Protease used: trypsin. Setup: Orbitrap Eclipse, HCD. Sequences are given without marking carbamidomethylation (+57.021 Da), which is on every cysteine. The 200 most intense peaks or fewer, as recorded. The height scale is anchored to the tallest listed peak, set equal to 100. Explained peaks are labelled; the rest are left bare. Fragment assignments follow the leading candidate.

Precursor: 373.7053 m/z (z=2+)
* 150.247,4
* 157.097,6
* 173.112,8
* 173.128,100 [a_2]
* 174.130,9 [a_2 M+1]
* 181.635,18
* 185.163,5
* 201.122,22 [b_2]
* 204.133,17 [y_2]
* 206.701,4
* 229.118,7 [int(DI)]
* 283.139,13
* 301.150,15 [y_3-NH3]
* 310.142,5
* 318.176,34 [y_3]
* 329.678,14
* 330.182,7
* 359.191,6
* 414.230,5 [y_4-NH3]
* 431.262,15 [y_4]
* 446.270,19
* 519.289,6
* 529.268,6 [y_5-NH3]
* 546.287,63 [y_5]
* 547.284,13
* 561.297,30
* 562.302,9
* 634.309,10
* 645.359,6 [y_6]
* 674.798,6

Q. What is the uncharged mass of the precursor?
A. Take the m/z, subtract 1.00728, multiply what remains by 2, and you get 745.396 Da.

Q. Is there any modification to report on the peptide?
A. No, there is none to report.

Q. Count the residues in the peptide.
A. Residues: 7.

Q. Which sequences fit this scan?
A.
#1 TVDINGK, 0.99

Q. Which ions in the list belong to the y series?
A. y2, y3, y4, y5 and y6.